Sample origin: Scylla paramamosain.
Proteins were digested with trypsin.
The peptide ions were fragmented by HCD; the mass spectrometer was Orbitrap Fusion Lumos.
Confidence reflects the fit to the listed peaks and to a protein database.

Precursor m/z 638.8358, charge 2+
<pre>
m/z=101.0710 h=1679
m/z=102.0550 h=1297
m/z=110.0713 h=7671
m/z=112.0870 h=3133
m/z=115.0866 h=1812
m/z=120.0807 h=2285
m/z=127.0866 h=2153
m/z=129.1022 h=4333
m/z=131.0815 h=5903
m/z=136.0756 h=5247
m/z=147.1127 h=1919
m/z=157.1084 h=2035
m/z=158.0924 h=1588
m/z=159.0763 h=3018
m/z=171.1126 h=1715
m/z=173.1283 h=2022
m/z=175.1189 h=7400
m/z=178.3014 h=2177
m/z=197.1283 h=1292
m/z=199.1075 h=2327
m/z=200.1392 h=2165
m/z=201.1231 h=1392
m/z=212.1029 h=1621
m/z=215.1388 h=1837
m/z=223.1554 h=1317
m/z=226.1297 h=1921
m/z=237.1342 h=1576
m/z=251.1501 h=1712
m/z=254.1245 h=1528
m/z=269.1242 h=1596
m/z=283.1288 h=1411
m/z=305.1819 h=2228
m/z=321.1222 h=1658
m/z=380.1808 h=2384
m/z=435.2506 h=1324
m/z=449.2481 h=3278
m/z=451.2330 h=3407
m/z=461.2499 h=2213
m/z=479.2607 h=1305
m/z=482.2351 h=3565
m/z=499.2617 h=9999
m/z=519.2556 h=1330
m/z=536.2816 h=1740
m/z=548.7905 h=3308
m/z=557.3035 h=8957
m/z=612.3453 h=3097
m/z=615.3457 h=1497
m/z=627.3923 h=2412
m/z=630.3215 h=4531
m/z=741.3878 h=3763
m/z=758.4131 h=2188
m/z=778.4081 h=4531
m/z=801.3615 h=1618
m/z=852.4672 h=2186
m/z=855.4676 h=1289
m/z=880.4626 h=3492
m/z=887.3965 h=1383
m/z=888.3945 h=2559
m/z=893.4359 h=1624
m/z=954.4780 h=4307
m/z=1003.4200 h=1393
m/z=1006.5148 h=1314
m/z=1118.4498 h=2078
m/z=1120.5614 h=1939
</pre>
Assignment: RNLDIERPTY
P(correct): 0.99
Lower-ranked matches: none close
PTMs: none
Precursor error: -0.1 ppm
Matched intensity: 34%
Neutral mass: 1275.657 Da
Termini: one end was not made by the enzyme
Residues the ladder does not order: T9-Y10
Fragment annotation: {"499.2617": "b(4)", "136.0756": "Imm-Y", "630.3215": "prec-NH3 2+", "778.4081": "y(6)", "741.3878": "b(6)", "482.2351": "b(4)-NH3", "880.4626": "b(7)-NH3", "449.2481": "b(7) 2+", "112.0870": "Imm-R-NH3", "612.3453": "b(5)", "380.1808": "y(3)", "1120.5614": "y(9)", "536.2816": "y(4)", "893.4359": "y(7)", "254.1245": "b(2)-NH3", "283.1288": "y(2)", "519.2556": "y(4)-NH3", "1006.5148": "y(8)", "102.0550": "Imm-E"}